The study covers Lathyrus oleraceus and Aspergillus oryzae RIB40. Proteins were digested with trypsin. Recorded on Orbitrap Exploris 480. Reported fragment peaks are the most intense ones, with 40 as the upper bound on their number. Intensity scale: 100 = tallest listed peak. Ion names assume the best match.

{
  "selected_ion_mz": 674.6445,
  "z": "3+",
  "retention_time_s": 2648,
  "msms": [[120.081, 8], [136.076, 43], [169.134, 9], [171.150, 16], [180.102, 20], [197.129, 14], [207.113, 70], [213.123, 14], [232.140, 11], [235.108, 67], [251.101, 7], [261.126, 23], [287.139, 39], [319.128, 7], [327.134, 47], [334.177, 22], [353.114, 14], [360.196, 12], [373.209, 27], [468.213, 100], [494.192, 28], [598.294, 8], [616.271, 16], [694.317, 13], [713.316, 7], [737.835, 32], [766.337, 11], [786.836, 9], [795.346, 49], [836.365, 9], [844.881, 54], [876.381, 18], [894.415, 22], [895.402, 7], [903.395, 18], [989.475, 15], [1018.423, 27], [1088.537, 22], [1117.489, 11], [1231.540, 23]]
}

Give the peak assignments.
207.113 → a2
235.108 → b2
844.881 → y15²⁺
795.346 → y14²⁺
136.076 → imm(Y)
737.835 → y13²⁺
1018.423 → y8
1231.540 → y10
334.177 → b3
894.415 → y16²⁺
903.395 → y7
616.271 → y10²⁺
694.317 → y12²⁺
1117.489 → y9
232.140 → y2
766.337 → y6
836.365 → y15-NH3²⁺
786.836 → y14-NH3²⁺
120.081 → imm(F)

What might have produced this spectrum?
- AYVVDSGVNVDHEEFEGR: very high, 99%

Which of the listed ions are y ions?
y2, y6, y7, y8, y9, y10, y12, y13, y14, y15 and y16.

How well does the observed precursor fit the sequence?
The m/z should be 674.6448 in theory, so the error is -0.5 ppm.

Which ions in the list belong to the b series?
b2 and b3.

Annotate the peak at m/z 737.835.
Assignment for m/z 737.835: y13²⁺, i.e. the last 13 residues (SGVNVDHEEFEGR), charge 2+.